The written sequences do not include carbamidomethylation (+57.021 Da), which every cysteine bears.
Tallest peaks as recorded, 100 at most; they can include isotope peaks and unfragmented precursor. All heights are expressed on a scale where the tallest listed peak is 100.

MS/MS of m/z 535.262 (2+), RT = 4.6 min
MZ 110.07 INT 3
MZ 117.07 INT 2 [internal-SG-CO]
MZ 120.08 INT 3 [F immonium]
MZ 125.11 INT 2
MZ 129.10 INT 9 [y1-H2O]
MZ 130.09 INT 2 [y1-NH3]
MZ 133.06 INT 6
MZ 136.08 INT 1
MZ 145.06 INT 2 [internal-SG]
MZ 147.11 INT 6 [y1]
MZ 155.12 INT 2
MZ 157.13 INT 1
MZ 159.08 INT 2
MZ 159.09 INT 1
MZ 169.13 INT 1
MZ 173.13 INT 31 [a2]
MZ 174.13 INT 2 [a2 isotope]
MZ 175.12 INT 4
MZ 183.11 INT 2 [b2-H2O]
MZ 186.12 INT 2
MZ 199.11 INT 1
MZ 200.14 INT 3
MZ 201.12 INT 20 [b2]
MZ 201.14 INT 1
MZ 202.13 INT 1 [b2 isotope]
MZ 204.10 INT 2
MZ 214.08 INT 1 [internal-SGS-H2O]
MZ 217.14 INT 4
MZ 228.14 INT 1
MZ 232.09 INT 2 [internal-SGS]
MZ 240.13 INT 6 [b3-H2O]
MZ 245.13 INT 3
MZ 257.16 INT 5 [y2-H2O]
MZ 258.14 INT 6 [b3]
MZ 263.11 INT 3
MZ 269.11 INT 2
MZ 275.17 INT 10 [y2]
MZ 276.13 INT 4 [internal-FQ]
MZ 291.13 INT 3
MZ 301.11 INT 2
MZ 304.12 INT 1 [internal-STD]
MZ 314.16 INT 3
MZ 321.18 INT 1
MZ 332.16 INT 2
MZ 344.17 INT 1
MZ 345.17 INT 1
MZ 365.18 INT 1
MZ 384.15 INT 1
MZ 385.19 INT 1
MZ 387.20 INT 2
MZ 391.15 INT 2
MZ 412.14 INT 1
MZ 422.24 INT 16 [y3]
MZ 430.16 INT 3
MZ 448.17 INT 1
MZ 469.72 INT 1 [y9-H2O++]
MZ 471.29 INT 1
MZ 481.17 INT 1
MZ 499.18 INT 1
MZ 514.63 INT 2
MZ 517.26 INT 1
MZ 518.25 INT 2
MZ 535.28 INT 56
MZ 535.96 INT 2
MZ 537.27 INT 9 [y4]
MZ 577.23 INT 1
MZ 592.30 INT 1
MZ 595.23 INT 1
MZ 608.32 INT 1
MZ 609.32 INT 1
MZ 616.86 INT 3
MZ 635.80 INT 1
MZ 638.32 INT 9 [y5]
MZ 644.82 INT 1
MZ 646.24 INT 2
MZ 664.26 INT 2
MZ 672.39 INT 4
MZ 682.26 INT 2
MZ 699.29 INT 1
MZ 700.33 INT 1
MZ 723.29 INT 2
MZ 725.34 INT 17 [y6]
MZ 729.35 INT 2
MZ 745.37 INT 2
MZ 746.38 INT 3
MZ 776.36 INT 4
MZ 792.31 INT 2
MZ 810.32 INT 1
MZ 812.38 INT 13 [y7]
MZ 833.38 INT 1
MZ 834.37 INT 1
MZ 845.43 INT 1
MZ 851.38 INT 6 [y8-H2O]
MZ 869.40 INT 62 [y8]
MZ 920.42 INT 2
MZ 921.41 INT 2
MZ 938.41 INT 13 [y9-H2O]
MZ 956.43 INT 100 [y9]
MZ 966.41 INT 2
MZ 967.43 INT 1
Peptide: ISGSSTDFQK [secure]
Modifications: none; Chemical formula: C45H72N12O18; Explained intensity: 66%; Order not shown by the fragments: none

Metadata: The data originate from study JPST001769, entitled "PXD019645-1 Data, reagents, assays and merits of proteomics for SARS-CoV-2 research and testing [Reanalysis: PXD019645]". The peptides result from digestion with trypsin. The mass spectrometer used for acquisition was Orbitrap Fusion Lumos.